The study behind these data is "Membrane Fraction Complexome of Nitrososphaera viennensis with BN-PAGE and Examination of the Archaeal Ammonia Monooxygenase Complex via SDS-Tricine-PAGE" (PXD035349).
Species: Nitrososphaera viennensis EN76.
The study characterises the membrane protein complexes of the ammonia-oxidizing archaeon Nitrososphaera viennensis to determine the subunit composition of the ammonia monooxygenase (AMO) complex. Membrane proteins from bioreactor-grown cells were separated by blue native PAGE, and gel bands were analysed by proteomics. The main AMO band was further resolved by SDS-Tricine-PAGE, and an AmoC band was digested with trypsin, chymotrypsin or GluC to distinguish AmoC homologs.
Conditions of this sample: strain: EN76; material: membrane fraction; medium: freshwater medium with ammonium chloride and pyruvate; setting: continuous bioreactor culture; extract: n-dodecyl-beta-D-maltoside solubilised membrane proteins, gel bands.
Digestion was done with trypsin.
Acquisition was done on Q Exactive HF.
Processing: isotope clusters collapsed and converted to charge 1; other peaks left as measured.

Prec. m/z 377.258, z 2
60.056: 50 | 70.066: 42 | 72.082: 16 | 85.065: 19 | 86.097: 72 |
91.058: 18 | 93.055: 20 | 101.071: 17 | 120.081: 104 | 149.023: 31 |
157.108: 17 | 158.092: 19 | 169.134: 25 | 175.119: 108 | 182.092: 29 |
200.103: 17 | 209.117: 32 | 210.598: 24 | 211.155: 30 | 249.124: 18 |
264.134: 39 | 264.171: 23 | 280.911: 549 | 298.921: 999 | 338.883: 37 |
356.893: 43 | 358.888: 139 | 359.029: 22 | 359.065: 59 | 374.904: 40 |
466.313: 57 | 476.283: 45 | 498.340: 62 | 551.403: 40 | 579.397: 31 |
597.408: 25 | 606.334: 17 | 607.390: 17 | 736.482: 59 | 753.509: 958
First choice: unassigned
Measured neutral mass: 752.501 Da